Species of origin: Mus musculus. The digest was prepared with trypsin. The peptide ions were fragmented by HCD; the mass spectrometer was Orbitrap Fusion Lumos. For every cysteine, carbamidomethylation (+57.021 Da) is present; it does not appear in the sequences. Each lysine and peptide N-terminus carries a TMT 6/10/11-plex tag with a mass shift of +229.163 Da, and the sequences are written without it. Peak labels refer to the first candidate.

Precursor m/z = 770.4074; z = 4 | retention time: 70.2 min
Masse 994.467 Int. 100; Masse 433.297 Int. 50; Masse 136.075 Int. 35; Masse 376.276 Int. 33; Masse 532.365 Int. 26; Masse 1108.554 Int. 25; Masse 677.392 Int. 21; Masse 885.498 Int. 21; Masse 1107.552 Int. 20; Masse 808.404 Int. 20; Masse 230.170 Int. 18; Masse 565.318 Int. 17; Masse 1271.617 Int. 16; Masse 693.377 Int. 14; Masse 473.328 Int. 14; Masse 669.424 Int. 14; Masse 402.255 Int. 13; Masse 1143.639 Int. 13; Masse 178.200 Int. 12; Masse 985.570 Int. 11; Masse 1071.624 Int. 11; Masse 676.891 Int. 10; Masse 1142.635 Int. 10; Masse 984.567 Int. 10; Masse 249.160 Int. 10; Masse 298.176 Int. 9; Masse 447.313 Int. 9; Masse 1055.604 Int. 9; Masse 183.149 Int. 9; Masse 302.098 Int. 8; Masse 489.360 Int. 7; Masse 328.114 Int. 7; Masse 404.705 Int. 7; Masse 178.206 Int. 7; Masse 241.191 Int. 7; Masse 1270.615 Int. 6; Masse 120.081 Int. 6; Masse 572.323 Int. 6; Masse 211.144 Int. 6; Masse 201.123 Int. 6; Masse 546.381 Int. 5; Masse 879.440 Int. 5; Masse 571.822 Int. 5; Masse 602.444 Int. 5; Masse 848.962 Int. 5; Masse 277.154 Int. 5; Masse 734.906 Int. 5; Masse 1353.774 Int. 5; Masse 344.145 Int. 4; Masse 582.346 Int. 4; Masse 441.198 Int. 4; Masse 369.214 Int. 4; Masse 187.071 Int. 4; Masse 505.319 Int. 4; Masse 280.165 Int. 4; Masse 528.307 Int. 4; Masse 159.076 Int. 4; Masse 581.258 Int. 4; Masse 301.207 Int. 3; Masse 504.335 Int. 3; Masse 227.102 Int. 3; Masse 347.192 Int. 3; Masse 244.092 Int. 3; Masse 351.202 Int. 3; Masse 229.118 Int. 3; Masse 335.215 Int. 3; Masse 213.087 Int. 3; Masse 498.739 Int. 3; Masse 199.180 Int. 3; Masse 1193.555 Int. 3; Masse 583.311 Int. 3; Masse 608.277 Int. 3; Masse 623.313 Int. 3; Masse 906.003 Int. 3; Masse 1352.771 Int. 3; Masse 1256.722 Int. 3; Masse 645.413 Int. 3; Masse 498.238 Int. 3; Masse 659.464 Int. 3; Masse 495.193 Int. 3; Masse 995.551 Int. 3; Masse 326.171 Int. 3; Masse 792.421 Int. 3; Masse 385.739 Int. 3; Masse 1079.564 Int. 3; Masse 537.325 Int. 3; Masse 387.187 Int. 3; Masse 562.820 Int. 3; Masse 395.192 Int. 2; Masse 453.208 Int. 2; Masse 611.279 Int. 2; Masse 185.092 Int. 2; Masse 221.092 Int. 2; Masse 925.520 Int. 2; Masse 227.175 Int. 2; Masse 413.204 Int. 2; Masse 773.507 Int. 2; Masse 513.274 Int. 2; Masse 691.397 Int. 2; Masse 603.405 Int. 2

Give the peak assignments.
| m/z | ion |
|---|---|
| 376.276 | y1 +K |
| 433.297 | y2 +G |
| 532.365 | y3 +V |
| 669.424 | y4 +H |
| 335.215 | y4++ |
| 385.739 | y5++ +T |
| 885.498 | y6 +D |
| 984.567 | y7 +V |
| 1055.604 | y8 +A |
| 528.307 | y8++ |
| 1142.635 | y9 +S |
| 571.822 | y9++ |
| 1352.771 | y11 +PL |
| 676.891 | y11++ |
| 301.207 | b1 +A |
| 402.255 | b2 +T |
| 565.318 | b3 +Y |
| 693.377 | b4 +Q |
| 808.404 | b5 +D |
| 879.440 | b6 +A |
| 994.467 | b7 +D |
| 1107.552 | b8 +I |
| 1270.615 | b9 +Y |
| 562.820 | y9-H2O++ |
| 537.325 | a3 |
| 159.076 | int. SA |
| 183.149 | int. PL-CO |
| 185.092 | int. DP-CO |
| 187.071 | int. DA |
| 199.180 | int. IL-CO |
| 201.123 | int. LS |
| 211.144 | int. PL |
| 213.087 | int. DP |
| 227.175 | int. IL |
| 229.118 | int. DI |
| 244.092 | int. QD |
| 249.160 | int. IY-CO |
| 277.154 | int. IY |
| 280.165 | int. PLS-H2O |
| 298.176 | int. PLS |
| 302.098 | int. DAD |
| 326.171 | int. DPL |
| 328.114 | int. DDP |
| 344.145 | int. LDD |
| 369.214 | int. PLSA |
| 387.187 | int. AVDT |
| 413.204 | int. DPLS |
| 441.198 | int. LDDP |
| 453.208 | int. VDTH |
| 583.311 | int. PLSAVD |
| 136.075 | imm Y |
| 230.170 | intact tag |
| 572.323 | y9++ iso1 |
| 985.570 | y7 iso1 |
| 1108.554 | b8 iso1 |
| 1143.639 | y9 iso1 |

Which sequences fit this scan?
ATYQDADIYILDDPLSAVDTHVGK - 99%

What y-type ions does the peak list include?
y1, y2, y3, y4, y5, y6, y7, y8, y9 and y11.

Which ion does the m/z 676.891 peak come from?
At m/z 676.891: y11++, corresponding to the last 11 residues (PLSAVDTHVGK), charge 2+.